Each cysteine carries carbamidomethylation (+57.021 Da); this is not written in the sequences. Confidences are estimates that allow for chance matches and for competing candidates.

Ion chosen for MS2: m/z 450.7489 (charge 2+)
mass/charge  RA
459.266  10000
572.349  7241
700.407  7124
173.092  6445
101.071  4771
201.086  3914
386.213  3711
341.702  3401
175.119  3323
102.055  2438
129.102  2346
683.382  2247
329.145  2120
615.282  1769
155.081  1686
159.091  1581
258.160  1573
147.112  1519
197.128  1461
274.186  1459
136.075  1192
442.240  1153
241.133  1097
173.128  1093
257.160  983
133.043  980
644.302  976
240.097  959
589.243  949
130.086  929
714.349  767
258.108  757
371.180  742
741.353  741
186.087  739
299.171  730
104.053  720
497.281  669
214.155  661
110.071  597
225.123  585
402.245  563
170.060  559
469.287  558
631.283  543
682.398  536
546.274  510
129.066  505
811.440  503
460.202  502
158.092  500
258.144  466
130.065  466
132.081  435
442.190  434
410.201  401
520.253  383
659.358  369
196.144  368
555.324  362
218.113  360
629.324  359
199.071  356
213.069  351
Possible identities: {"AEQLGQVR": "99%"}
Monoisotopic mass: 899.4825 Da
Matched intensity: 58%
Cleavages seen: 6 of 7
Source protein: Tight junction protein ZO-1-like isoform X1 (LOC116307187, A0A6P8J083)
Precursor neutral mass: 899.483 Da
Order not fixed by the main ion series: A1-E2
Peak assignments: 459.266 y(4) | 572.349 y(5) | 700.407 y(6) | 173.092 a(2) | 101.071 immonium Q | 201.086 b(2) | 175.119 y(1) | 102.055 immonium E | 683.382 y(6)-NH3 | 329.145 b(3) | 274.186 y(2) | 257.160 y(2)-NH3 | 240.097 int. EQ-H2O | 258.108 int. EQ | 186.087 int. GQ | 299.171 int. QLG | 402.245 y(3) | 811.440 y(7)-H2O | 158.092 y(1)-NH3 | 555.324 y(5)-NH3

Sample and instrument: organism=Actinia fragacea. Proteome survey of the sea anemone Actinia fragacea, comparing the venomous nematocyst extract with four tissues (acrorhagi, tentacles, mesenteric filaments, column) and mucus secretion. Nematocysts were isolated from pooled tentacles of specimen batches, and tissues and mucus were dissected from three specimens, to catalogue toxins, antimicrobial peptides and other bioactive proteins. Peptides were generated by digestion with trypsin. Instrument | Q Exactive HF.